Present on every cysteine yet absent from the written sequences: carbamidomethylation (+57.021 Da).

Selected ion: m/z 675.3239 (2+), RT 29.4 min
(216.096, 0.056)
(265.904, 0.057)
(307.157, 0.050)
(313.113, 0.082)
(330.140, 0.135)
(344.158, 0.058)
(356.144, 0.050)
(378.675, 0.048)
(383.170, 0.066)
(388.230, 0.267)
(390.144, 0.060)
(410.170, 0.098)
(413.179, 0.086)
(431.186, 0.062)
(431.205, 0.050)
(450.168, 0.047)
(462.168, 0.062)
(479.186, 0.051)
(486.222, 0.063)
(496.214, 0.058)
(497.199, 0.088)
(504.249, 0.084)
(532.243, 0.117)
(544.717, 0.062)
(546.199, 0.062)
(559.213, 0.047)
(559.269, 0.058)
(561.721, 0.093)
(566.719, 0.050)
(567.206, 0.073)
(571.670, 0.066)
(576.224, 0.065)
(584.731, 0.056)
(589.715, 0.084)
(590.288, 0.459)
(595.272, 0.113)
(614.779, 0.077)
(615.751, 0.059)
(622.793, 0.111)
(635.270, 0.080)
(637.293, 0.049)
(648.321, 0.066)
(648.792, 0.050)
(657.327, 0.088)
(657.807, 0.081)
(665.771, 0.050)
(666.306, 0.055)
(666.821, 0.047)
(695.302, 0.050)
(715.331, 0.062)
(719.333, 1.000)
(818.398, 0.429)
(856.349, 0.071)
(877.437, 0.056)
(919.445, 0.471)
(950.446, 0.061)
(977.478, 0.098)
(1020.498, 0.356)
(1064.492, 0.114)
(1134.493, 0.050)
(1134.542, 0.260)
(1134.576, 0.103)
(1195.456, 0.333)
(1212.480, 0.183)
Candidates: {"SQNTTVESDNVR": "99%"}
Mods: none
Molecular formula: C52H88N18O24
Intensity explained: 54%
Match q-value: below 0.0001
Observed mass: 1348.633 Da
Fragment assignments:
ion	m/z
b2	216.096
b3-NH3	313.113
b3	330.140
int. QNT	344.158
y3	388.230
b4-H2O	413.179
b4	431.186
y4-NH3	486.222
b5	532.243
y10-NH3 2+	559.269
y5	590.288
y11-H2O 2+	622.793
prec-H2O 2+	666.306
y6	719.333
y7	818.398
y8	919.445
y9	1020.498
y10	1134.542

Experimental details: Sample organism: Schizosaccharomyces pombe 927. For digestion, trypsin was used. Acquired on timsTOF Pro.